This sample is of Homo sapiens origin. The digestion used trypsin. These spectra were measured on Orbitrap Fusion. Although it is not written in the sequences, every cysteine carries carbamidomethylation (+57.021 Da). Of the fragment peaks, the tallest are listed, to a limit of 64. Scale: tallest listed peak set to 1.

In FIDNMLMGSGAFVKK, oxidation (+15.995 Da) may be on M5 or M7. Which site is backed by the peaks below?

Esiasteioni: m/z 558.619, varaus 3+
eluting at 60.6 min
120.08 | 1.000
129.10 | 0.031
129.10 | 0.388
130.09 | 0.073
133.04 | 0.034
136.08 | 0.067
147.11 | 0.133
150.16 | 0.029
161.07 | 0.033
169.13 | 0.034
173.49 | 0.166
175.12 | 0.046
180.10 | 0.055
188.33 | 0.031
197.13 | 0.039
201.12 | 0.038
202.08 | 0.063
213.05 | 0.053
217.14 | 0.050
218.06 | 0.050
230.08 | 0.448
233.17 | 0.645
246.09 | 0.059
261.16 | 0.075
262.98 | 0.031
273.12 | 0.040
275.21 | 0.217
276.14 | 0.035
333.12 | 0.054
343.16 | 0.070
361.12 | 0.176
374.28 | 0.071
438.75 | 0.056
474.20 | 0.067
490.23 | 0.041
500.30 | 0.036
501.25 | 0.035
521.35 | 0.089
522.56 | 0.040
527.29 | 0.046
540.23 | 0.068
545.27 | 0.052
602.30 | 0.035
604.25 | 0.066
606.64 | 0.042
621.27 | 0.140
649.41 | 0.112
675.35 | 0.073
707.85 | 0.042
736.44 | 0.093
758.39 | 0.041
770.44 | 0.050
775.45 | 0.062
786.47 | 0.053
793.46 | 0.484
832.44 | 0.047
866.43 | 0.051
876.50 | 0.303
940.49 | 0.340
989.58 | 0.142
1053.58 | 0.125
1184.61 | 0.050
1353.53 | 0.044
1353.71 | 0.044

The site of modification is M7; the peptide is FIDNMLM[+15.9949]GSGAFVKK. The ion evidence from b5 at 621.27, y9 at 940.49 and y10 at 1053.58 matches a modified M7 and not a modification on M5.

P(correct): 99%
Ion assignments: 147.11 = y1; 275.21 = y2; 374.28 = y3; 521.35 = y4; 649.41 = y6; 736.44 = y7; 793.46 = y8; 940.49 = y9; 1053.58 = y10; 527.29 = y10++; 1184.61 = y11; 261.16 = b2; 490.23 = b4; 621.27 = b5; 129.10 = y1-H2O; 130.09 = y1-NH3; 775.45 = y8-H2O; 876.50 = y9-CH4SO; 989.58 = y10-CH4SO; 233.17 = a2; 202.08 = int GSG; 230.08 = int DN; 246.09 = int NM; 273.12 = int GSGA; 276.14 = int GAF; 343.16 = int IDN; 361.12 = int DNM; 474.20 = int IDNM; 120.08 = imm. F